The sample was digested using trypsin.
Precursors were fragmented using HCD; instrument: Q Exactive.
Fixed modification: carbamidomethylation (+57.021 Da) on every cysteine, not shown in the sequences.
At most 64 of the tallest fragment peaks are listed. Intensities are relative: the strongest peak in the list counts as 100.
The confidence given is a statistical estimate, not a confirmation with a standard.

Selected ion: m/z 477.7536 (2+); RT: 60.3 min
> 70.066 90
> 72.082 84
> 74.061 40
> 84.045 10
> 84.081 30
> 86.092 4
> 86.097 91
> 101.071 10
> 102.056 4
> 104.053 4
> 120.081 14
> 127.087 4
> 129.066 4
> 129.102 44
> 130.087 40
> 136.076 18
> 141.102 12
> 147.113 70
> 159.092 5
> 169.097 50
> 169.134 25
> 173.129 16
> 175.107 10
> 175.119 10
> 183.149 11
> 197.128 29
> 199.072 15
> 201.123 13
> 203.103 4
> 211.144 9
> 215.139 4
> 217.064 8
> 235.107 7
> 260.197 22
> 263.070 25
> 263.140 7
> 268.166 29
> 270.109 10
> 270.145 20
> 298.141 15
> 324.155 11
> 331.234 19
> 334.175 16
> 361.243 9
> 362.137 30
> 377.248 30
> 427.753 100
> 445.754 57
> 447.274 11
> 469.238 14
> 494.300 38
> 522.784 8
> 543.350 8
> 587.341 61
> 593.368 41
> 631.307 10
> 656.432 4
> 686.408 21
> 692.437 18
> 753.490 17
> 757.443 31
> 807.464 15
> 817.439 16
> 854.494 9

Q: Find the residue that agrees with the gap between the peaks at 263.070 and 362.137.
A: Delta = 99.067; match: valine (V) (residue mass 99.068).

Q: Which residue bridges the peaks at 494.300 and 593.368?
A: Taking the difference yields 99.068, in agreement with valine (V), residue mass 99.068.

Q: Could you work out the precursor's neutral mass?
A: 953.493 Da, the result of (m/z minus 1.00728) times 2.

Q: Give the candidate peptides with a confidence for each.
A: M[+15.9949]DVVYALK
Match probability: 99%

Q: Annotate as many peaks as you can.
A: [(147.113, "y1 +K"), (260.197, "y2 +L"), (331.234, "y3 +A"), (494.300, "y4 +Y"), (593.368, "y5 +V"), (692.437, "y6 +V"), (807.464, "y7 +D"), (263.070, "b2 +M[+15.9949]D"), (362.137, "b3 +V"), (129.102, "y1-H2O"), (130.087, "y1-NH3"), (199.072, "b2-CH4SO"), (298.141, "b3-CH4SO"), (631.307, "b6-CH4SO"), (445.754, "precursor-CH4SO++"), (469.238, "precursor-NH3++"), (334.175, "int(VYA)"), (72.082, "immonium V"), (84.081, "immonium K-NH3"), (86.097, "immonium L/I"), (104.053, "immonium M"), (136.076, "immonium Y")]

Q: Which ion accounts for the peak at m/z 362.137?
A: The peak at m/z 362.137 comes from b3, that is, the first 3 residues (MDV), charge 1+.

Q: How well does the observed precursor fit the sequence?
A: We calculate m/z 477.7519, so the error is +3.6 ppm.

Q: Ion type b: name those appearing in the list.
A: b2 and b3.

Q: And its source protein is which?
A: Histone H4 (H4c1, P62806), residues 85 to 92 (not unique: other genes encoding it, 1).